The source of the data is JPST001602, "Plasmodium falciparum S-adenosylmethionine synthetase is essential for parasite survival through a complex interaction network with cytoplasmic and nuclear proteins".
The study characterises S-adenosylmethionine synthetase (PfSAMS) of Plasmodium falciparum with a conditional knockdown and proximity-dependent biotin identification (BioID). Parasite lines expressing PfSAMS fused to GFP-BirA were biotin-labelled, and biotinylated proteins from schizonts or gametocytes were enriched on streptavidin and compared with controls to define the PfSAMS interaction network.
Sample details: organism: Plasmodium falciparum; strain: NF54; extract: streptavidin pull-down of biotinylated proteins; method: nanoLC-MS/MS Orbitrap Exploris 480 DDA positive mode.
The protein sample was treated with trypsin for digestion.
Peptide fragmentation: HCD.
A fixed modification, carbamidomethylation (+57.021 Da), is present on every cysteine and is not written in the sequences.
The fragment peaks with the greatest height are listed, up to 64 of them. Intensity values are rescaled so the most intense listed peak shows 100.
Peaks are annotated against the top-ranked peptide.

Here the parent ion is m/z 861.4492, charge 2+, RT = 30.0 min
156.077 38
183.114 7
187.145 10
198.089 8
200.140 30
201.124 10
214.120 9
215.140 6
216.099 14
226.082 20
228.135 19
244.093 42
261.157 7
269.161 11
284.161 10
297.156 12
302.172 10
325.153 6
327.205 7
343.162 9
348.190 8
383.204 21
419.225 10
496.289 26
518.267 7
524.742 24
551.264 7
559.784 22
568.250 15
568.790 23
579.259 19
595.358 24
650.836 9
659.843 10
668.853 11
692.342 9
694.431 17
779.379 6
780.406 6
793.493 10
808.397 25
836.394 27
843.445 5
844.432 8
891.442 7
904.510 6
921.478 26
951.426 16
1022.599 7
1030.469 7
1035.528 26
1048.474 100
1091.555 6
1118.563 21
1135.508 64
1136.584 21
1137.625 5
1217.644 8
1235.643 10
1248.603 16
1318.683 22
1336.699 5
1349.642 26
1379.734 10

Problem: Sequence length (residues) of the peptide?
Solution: Residues: 15.

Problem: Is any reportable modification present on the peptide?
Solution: No reportable modification.

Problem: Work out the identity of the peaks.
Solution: 156.077 y(1) +H; 269.161 y(2) +L; 383.204 y(3) +N; 496.289 y(4) +I; 595.358 y(5) +V; 694.431 y(6) +V; 793.493 y(7) +V; 1022.599 y(9) +TQ; 1379.734 y(12) +NEN; 244.093 b(2) +EN; 343.162 b(3) +V; 226.082 b(2)-H2O; 325.153 b(3)-H2O; 216.099 a(2); 327.205 internal-QVV

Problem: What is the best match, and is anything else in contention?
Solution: ENVNENTQVVVINLH (confidence 99%)